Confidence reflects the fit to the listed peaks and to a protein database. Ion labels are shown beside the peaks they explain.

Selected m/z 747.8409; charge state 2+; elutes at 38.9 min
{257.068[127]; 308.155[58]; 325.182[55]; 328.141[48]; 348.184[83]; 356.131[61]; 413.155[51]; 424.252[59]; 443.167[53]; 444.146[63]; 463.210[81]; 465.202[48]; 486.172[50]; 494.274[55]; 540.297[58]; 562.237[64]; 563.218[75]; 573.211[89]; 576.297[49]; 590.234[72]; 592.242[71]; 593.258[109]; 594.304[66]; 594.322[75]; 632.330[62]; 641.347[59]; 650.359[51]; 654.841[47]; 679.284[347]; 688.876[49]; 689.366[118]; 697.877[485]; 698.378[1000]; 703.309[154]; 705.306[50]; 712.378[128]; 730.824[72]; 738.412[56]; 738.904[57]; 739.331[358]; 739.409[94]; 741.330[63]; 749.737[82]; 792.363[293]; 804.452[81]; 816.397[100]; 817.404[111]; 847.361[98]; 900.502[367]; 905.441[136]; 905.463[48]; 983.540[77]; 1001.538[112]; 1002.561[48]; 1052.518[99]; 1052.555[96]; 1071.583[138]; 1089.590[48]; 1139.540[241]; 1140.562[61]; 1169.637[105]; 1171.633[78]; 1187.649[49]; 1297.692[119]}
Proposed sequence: unidentified
Precursor neutral mass: 1493.667 Da

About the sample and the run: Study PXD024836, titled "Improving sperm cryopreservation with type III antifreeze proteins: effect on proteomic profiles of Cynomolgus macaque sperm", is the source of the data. Sample details: organism: Macaca fascicularis; material: sperm. Proteins were digested with trypsin. Acquired on timsTOF Pro.